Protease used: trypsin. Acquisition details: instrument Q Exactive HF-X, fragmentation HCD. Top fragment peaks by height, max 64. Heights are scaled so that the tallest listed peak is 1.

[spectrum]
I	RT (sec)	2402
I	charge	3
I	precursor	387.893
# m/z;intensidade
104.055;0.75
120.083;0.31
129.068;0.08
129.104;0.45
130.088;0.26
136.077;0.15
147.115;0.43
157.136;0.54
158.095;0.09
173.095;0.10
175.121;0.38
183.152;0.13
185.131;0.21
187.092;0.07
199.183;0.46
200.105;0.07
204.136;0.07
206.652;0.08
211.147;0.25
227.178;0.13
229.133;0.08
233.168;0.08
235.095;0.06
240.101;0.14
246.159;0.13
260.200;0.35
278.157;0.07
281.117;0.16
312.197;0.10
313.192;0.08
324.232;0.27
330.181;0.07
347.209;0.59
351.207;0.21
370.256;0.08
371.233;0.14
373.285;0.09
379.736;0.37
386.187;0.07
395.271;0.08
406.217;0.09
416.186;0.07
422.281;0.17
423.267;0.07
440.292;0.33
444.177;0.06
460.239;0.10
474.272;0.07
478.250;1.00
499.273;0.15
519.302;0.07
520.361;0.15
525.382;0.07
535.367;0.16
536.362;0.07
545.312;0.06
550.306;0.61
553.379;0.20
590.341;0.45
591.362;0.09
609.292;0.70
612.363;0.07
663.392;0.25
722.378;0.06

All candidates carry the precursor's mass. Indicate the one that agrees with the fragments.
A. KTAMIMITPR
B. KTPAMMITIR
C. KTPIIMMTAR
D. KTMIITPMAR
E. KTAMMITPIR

C (KTPIIMMTAR). For the b and y ions, the match counts are 2 for A, 1 for B, 8 for C, 3 for D and 1 for E.

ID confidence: near certain, 99%
Fragment matches: [(104.06, "Imm-M"), (158.10, "y_1-NH3"), (175.12, "y_1"), (229.13, "y_2-NH3"), (246.16, "y_2"), (312.20, "internal-TPI"), (324.23, "internal-PII"), (330.18, "y_3-NH3"), (347.21, "y_3"), (422.28, "b_4-H2O"), (423.27, "b_4-NH3"), (440.29, "b_4"), (460.24, "y_4-H2O"), (478.25, "y_4"), (525.38, "a_5"), (535.37, "b_5-H2O"), (553.38, "b_5"), (609.29, "y_5"), (722.38, "y_6")]